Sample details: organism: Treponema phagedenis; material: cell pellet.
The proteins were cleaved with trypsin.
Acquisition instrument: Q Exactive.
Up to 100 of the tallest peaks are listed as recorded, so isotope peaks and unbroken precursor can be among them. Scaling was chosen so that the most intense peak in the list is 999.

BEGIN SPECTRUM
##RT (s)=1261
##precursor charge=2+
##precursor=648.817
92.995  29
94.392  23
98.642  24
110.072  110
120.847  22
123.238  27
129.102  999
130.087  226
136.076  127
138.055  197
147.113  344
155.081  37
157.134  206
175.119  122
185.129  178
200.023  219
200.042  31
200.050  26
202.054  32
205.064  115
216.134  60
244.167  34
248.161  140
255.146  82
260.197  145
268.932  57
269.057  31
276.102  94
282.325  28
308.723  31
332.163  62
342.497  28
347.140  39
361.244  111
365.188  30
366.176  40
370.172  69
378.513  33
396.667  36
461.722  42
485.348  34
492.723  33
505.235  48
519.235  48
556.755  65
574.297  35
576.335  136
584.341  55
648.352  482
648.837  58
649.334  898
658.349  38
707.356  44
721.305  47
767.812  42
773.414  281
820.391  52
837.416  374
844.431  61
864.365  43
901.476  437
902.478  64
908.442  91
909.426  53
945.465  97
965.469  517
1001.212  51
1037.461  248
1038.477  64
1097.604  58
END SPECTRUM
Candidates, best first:
* IAM(ox)GANM(ox)SQTIK | 99%
PTMs: oxidation on M3 and oxidation on M7; Chemical formula: C52H93N15O19S2; Theoretical neutral mass: 1295.6214 Da; Matched intensity: 51%; Cleavages seen: 8 of 11; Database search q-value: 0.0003; Measured neutral mass: 1295.619 Da; Order not shown by the fragments: I1-A2, N6-M7, S8-Q9
Assignments: [(147.113, "y1 +K"), (260.197, "y2 +I"), (361.244, "y3 +T"), (576.335, "y5 +SQ"), (837.416, "y7 +NM(ox)"), (908.442, "y8 +A"), (965.469, "y9 +G"), (556.755, "y10(2+) +M(ox)"), (185.129, "b2 +IA"), (332.163, "b3 +M(ox)"), (721.305, "b7"), (129.102, "y1-H2O"), (130.087, "y1-NH3"), (773.414, "y7-CH4SO"), (820.391, "y7-NH3"), (901.476, "y9-CH4SO"), (157.134, "a2"), (276.102, "int. AM(ox)G"), (347.140, "int. AM(ox)GA"), (902.478, "y9-CH4SO M+1")]